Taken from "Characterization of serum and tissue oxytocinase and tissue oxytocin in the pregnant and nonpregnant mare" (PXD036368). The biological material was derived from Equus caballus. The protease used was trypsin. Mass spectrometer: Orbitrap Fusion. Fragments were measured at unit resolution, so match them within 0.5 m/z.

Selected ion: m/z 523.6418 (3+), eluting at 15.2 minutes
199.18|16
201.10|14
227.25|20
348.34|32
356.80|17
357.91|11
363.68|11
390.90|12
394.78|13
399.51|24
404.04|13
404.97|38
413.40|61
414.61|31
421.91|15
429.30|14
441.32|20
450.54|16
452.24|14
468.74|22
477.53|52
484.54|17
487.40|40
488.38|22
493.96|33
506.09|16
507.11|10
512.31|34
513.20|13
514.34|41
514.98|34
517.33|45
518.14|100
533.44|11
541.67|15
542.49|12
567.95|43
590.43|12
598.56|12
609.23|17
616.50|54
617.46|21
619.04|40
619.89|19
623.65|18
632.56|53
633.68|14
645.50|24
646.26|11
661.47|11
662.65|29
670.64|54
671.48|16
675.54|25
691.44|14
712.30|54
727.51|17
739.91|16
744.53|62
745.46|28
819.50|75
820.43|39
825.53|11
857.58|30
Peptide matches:
  KRVEAQLQELQVK, probability 99%
PTMs: none; Chemical formula: C68H121N21O21; Calculated mass: 1567.9046 Da; Precursor mass error: -0.6 ppm; Share of listed intensity explained: 26%; Backbone bonds with an ion: 6 of 12; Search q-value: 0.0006; From protein: Myosin-9 (MYH9, F6X485); Protein's organism: Equus caballus
Peak labels: 487.40 = y4, 616.50 = y5, 744.53 = y6, 857.58 = y7, 429.30 = y7²⁺, 356.80 = b6²⁺, 825.53 = b7, 413.40 = b7²⁺, 477.53 = b8²⁺, 598.56 = b10²⁺, 662.65 = b11²⁺, 727.51 = y6-NH3, 617.46 = y5 M+1, 745.46 = y6 M+1